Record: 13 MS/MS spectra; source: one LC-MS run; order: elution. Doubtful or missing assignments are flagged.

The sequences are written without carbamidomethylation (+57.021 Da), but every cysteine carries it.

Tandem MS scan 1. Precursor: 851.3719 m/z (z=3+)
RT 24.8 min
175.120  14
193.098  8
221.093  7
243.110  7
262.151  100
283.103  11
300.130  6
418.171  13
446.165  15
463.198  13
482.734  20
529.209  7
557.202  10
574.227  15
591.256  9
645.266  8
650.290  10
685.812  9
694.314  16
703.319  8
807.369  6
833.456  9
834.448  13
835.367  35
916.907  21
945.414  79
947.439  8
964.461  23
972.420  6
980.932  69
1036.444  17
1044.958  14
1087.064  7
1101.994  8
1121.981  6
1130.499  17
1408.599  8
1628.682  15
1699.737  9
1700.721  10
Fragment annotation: 175.120 -> y1+, 193.098 -> GY-CO internal, 221.093 -> GY internal, 243.110 -> NQ internal, 262.151 -> y2+, 300.130 -> GNQ internal, 446.165 -> b5-NH3+, 463.198 -> b5+, 482.734 -> y8++, 574.227 -> b6-NH3+, 591.256 -> b6+, 645.266 -> b7-NH3+, 650.290 -> y11++, 685.812 -> y12++, 694.314 -> y6+, 835.367 -> y15++, 916.907 -> y16++, 945.414 -> y17++, 947.439 -> y8-NH3+, 964.461 -> y8+, 972.420 -> y18-NH3++, 980.932 -> y18++, 1036.444 -> y19-NH3++, 1044.958 -> y19++, 1101.994 -> y20++, 1121.981 -> y21-NH3++, 1130.499 -> y21++
Best hit: AGYGNQAGYGNQAGYDNRPGYDSR at M+1 (99%)
Mods: none
Calculated monoisotopic mass: 2550.0908 Da
Order not shown by the fragments: A1-Y3, G10-Q12, G14-D16, N17-R18, P19-D22

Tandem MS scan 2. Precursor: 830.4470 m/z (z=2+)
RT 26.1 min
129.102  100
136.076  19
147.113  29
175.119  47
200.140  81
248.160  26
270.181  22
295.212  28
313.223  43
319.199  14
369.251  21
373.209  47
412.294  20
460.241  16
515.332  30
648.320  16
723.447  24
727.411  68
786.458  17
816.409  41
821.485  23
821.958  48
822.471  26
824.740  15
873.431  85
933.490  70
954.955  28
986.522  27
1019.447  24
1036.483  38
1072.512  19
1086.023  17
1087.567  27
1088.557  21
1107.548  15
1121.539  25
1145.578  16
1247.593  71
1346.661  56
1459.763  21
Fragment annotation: 129.102 -> y1-H2O+, 147.113 -> y1+, 200.140 -> b2+, 295.212 -> b3-H2O+, 313.223 -> b3+, 373.209 -> y3+, 412.294 -> b4+, 460.241 -> y4+, 648.320 -> y6+, 786.458 -> b7+, 816.409 -> y8+, 873.431 -> y9+, 986.522 -> y10+, 1087.567 -> y11+, 1247.593 -> y12+, 1346.661 -> y13+, 1459.763 -> y14+
Best hit: AKIVCTLGPATSSPEK at M+1 (99%)
Mods: only the fixed ones
Calculated monoisotopic mass: 1657.8709 Da
Order not shown by the fragments: A1-K2, P9-A10, T11-S12, P14-E15

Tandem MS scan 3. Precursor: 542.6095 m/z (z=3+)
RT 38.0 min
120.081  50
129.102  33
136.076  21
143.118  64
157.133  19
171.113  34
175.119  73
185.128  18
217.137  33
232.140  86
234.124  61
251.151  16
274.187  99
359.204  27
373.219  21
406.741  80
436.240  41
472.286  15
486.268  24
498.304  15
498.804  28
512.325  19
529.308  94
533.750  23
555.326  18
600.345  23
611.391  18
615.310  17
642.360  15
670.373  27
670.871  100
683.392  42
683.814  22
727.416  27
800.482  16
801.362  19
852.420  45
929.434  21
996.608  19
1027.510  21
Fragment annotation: 120.081 -> imm(F), 175.119 -> y1+, 234.124 -> a2+, 274.187 -> y2+, 486.268 -> y4+, 533.750 -> y9++, 615.310 -> y5+, 929.434 -> y8+
Best hit: NFAILHQADEPDVR at M+1 (99%)
Mods: none
Calculated monoisotopic mass: 1623.8005 Da
Order not shown by the fragments: N1-L5, Q7-D9, P11-D12

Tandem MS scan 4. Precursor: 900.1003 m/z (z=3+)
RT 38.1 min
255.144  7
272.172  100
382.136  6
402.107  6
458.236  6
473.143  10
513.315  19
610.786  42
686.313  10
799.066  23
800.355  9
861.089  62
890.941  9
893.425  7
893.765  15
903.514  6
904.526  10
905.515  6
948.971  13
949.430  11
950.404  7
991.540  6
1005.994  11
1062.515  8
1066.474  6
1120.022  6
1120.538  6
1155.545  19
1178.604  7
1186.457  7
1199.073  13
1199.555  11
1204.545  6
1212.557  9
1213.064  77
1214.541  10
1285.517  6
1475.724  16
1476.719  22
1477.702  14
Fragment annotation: 255.144 -> y2-NH3+, 272.172 -> y2+, 458.236 -> y4+, 610.786 -> y11++, 686.313 -> b6+, 800.355 -> b7+, 890.941 -> y17-H2O++, 893.425 -> precursor-NH3+++, 893.765 -> precursor-NH3+++ isotope, 1212.557 -> b23++, 1213.064 -> b23++ isotope, 1475.724 -> b14+, 1476.719 -> b14+ isotope
Best hit: DGELRDNPPGPVIDGSGFREEGEPR at M+3 (60%)

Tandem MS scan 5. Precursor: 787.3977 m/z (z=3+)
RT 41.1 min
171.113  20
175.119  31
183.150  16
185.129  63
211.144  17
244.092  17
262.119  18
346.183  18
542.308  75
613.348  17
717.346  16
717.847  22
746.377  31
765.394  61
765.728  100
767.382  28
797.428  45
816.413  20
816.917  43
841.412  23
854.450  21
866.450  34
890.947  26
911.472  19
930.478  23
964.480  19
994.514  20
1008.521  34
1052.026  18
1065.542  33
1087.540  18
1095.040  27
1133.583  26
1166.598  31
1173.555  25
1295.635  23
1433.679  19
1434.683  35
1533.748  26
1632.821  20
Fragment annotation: 171.113 -> b2+, 175.119 -> y1+, 262.119 -> GGF internal, 346.183 -> y4+, 542.308 -> y6+, 613.348 -> y7+, 797.428 -> y9+, 841.412 -> y18++, 854.450 -> y10+, 890.947 -> y19++, 911.472 -> y11+, 964.480 -> y20++, 1008.521 -> y12+, 1065.542 -> y13+, 1095.040 -> y23++, 1166.598 -> y14+, 1295.635 -> y15+
Best hit: AVGGFFVEEKETGPGGPSAPVGGGR at M+1 (99%)
Mods: none
Calculated monoisotopic mass: 2358.1604 Da
Order not shown by the fragments: A1-V2, G3-F5, E8-K10, P17-S18, P20-V21

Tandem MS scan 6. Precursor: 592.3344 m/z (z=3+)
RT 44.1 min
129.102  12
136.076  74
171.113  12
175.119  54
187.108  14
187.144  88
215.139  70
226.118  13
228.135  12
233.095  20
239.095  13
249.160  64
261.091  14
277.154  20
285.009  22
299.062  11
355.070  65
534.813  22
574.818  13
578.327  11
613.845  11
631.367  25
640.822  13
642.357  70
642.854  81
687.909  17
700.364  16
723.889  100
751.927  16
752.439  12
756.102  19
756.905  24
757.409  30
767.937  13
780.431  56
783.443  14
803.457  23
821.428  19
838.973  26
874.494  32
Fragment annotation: 136.076 -> imm(Y), 175.119 -> y1+, 187.144 -> a2+, 215.139 -> b2+, 249.160 -> IY-CO internal, 277.154 -> IY internal, 534.813 -> y9++, 578.327 -> y10++, 613.845 -> y11++, 642.357 -> y12++, 642.854 -> y12++ isotope, 723.889 -> y13++, 780.431 -> y14++
Best hit: TLIYGASPISPETLRR at M+1 (90%)
Mods: none
Calculated monoisotopic mass: 1772.9785 Da
Order not shown by the fragments: T1-L2, P8-R15

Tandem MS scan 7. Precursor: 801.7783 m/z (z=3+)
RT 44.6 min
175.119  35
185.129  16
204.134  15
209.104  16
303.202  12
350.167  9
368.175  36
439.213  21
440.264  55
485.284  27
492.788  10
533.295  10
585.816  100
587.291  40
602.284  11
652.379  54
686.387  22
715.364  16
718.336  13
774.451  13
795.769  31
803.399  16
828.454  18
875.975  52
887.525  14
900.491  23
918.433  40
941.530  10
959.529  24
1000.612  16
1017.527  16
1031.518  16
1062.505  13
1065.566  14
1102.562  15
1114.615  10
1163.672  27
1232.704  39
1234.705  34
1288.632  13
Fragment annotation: 175.119 -> y1+, 185.129 -> AI internal, 485.284 -> y5+, 492.788 -> y9++, 585.816 -> y11++, 652.379 -> b6+, 715.364 -> y7+, 795.769 -> precursor-NH3+++, 828.454 -> y8+, 875.975 -> y17++, 959.529 -> b18++, 1017.527 -> y20++, 1114.615 -> b22++, 1232.704 -> b12+
Best hit: RIVPADAPAILDGERLTEPAAAR at M+1 (90%)
Mods: none
Calculated monoisotopic mass: 2401.3078 Da
Order not shown by the fragments: R1-V3, P4-D6, A7-D12, G13-E14, T17-E18, P19-A22

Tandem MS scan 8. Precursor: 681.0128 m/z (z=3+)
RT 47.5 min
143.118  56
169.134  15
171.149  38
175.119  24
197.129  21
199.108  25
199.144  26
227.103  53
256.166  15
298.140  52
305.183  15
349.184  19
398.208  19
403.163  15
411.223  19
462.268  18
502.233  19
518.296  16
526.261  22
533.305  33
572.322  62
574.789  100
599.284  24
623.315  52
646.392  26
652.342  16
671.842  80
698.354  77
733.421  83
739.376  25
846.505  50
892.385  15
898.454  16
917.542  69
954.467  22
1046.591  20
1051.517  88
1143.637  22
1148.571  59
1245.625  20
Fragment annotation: 169.134 -> PV-CO internal, 171.149 -> a2+, 175.119 -> y1+, 197.129 -> PV internal, 199.144 -> b2+, 256.166 -> b3+, 403.163 -> VGMD internal, 502.233 -> b5+, 526.261 -> y11++, 574.789 -> y12++, 599.284 -> b6+, 623.315 -> y13++, 652.342 -> y6+, 671.842 -> y14++, 698.354 -> b7+, 739.376 -> y7+, 954.467 -> y10+, 1051.517 -> y11+, 1148.571 -> y12+, 1245.625 -> y13+
Best hit: VVGMDPVPPPPGSASSFAATR at M+1 (99%)
Mods: none
Calculated monoisotopic mass: 2039.0146 Da
Order not shown by the fragments: M4-D5, G12-A14, S16-T20

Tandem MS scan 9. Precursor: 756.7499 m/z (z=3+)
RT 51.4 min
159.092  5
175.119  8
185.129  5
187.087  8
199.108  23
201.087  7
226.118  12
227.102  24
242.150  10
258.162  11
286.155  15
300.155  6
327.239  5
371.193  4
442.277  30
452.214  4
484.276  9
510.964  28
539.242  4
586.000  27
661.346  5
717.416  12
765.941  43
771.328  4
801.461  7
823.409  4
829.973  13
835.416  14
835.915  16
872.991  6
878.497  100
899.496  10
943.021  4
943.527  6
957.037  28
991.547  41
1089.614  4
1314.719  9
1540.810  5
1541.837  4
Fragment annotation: 159.092 -> imm(W), 175.119 -> y1+, 199.108 -> PE-CO internal, 226.118 -> PGA internal, 227.102 -> PE internal, 258.162 -> a2+, 286.155 -> b2+, 442.277 -> y4+, 452.214 -> PEPGA internal, 717.416 -> y14++, 765.941 -> y15++, 801.461 -> y16++, 829.973 -> y17++, 878.497 -> y18++, 943.021 -> y19++, 943.527 -> y19++ isotope, 991.547 -> y20++
Best hit: VWPEPGAPPSLLRPVGGDAPVR at M+1 (90%)
Mods: none
Calculated monoisotopic mass: 2266.2222 Da
Order not shown by the fragments: V1-W2, P9-D18, A19-V21

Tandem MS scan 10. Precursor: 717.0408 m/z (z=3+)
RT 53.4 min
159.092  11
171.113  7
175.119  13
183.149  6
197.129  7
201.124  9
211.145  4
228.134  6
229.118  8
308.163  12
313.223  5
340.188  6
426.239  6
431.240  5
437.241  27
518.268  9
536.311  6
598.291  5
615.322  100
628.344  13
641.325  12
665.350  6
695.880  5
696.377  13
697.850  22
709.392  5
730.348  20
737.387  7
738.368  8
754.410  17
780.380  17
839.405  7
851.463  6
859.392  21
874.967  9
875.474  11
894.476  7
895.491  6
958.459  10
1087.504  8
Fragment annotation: 171.113 -> b2+, 175.119 -> y1+, 183.149 -> IP-CO internal, 201.124 -> DI-CO internal, 211.145 -> IP internal, 228.134 -> b3+, 229.118 -> DI internal, 308.163 -> y6++, 340.188 -> PLE internal, 431.240 -> y4+, 437.241 -> PPLE internal, 518.268 -> y5+, 536.311 -> PPLEV internal, 598.291 -> y6-NH3+, 615.322 -> y6+, 641.325 -> b7+, 665.350 -> PPLEVE internal, 697.850 -> y13++, 730.348 -> y7+, 737.387 -> b8-NH3+, 754.410 -> b8+, 851.463 -> b9+, 859.392 -> y8+, 958.459 -> y9+, 1087.504 -> y10+
Best hit: VAGIANDIPPLEVEDPSGQAR at M+1 (99%)
Mods: none
Calculated monoisotopic mass: 2147.0859 Da
Order not shown by the fragments: V1-A2, I4-D7, P10-L11, G18-A20

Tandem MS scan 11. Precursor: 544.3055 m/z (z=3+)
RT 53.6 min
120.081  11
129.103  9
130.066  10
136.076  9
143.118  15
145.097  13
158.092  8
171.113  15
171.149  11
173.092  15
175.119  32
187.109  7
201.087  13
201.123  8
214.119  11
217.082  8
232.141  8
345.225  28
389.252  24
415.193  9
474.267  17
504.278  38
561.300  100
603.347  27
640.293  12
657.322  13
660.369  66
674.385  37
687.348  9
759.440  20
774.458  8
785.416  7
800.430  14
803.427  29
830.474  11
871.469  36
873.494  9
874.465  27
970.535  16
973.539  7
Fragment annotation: 129.103 -> a2+, 143.118 -> AV-CO internal, 158.092 -> y1-NH3+, 171.113 -> AV internal, 175.119 -> y1+, 187.109 -> VS internal, 217.082 -> SE internal, 232.141 -> y2+, 345.225 -> y3+, 474.267 -> y4+, 561.300 -> y5+, 660.369 -> y6+, 687.348 -> b6+, 759.440 -> y7+, 800.430 -> b7+, 830.474 -> y8+, 871.469 -> b8+, 970.535 -> b9+
Best hit: VGDKWTLAVVSELGR at M+1 (99%)
Mods: none
Calculated monoisotopic mass: 1628.8886 Da
Order not shown by the fragments: V1-T6

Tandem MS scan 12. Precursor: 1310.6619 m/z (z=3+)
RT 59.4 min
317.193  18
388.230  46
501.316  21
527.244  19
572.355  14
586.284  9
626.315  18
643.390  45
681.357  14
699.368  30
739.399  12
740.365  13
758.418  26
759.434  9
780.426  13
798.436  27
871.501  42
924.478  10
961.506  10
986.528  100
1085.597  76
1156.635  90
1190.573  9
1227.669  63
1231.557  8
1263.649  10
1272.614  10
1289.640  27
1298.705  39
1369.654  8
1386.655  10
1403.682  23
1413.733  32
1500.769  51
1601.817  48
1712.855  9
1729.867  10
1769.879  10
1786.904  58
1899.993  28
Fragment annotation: 317.193 -> y3+, 388.230 -> y4+, 501.316 -> y5+, 527.244 -> PATEQ internal, 572.355 -> y6+, 626.315 -> PATEQV internal, 643.390 -> y7+, 681.357 -> b8-H2O+, 699.368 -> b8+, 758.418 -> y8+, 780.426 -> b9-H2O+, 798.436 -> b9+, 871.501 -> y9+, 961.506 -> b10+, 986.528 -> y10+, 1085.597 -> y11+, 1156.635 -> y12+, 1190.573 -> b12+, 1227.669 -> y13+, 1272.614 -> b13-NH3+, 1289.640 -> b13+, 1298.705 -> y14+, 1386.655 -> b14-NH3+, 1403.682 -> b14+, 1413.733 -> y15+, 1500.769 -> y16+, 1601.817 -> y17+, 1712.855 -> y18-NH3+, 1729.867 -> y18+, 1769.879 -> y19-NH3+, 1786.904 -> y19+, 1899.993 -> y20+
Best hit: LVEATGGAVYDNVNPATEQVLGQTSDAAAVDLDAAIAAAR at M+2 (95%)
Mods: none
Calculated monoisotopic mass: 3926.9498 Da
Order not shown by the fragments: L1-A8, D11-N12, P15-V20, A38-R40

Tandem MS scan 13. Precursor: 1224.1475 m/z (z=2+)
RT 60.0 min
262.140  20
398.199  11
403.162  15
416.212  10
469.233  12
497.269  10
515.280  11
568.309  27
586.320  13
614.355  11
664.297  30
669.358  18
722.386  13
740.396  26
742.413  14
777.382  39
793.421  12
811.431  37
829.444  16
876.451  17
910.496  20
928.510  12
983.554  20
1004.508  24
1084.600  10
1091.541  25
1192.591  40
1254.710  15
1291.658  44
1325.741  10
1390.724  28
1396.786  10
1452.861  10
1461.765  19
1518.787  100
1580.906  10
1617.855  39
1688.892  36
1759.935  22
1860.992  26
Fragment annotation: 262.140 -> y2+, 398.199 -> b5-H2O+, 403.162 -> LCE internal, 416.212 -> b5+, 568.309 -> b7-H2O+, 586.320 -> b7+, 664.297 -> y5+, 669.358 -> b8-H2O+, 722.386 -> y14-H2O++, 740.396 -> b9-H2O+, 777.382 -> y6+, 811.431 -> b10-H2O+, 829.444 -> b10+, 876.451 -> y7+, 910.496 -> b11-H2O+, 928.510 -> b11+, 1004.508 -> y9+, 1091.541 -> y10+, 1192.591 -> y11+, 1254.710 -> b15+, 1291.658 -> y12+, 1390.724 -> y13+, 1461.765 -> y14+, 1518.787 -> y15+, 1617.855 -> y16+, 1688.892 -> y17+, 1759.935 -> y18+, 1860.992 -> y19+
Best hit: GGTVTGLTAAVGAVVTSGAVLCEIKD at M+1 (99%)
Mods: only the fixed ones
Calculated monoisotopic mass: 2445.2785 Da
Order not shown by the fragments: G1-T5, G6-L7, G18-A19, C22-I24, K25-D26

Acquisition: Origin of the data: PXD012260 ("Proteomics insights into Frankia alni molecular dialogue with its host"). The sample under study is from Frankia alni ACN14a. Recorded for this sample: strain: ACN14a. Proteins were cut into peptides with trypsin. Recorded on Q Exactive.